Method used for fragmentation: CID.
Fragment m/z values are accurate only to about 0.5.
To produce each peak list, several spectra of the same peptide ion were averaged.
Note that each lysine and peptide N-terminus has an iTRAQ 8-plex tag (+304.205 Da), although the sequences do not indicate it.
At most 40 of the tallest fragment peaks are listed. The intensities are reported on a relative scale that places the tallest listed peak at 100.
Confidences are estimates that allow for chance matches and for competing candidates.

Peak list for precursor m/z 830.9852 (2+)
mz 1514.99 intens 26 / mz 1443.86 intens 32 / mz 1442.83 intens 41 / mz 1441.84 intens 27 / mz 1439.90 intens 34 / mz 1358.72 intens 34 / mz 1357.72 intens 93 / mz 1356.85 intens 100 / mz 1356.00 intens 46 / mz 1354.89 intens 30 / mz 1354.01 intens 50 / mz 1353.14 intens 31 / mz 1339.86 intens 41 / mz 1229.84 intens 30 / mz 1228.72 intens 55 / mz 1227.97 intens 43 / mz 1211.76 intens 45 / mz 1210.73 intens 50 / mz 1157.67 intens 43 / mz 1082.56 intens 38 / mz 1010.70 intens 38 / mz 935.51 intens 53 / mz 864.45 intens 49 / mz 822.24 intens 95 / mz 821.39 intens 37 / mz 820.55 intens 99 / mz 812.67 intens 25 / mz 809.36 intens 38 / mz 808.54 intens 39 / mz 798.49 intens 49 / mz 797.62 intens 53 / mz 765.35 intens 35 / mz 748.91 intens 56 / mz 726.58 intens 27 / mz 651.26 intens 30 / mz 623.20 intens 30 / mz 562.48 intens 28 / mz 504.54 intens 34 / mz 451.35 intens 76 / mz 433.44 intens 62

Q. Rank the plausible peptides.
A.
1) QAFNVAFQK, probability 0.99

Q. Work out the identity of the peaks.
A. 822.24: prec-H2O^2+ | 451.35: y(1) | 433.44: b(1) | 1228.72: y(8) | 935.51: b(6) | 797.62: y(4) | 1210.73: b(8) | 864.45: b(5) | 1211.76: b(8) M+1 | 1157.67: y(7) | 1010.70: y(6) | 1082.56: b(7) | 765.35: b(4) | 504.54: b(2) | 623.20: a(3) | 651.26: b(3) | 1229.84: y(8) M+1 | 562.48: y(2)-NH3 | 726.58: y(3)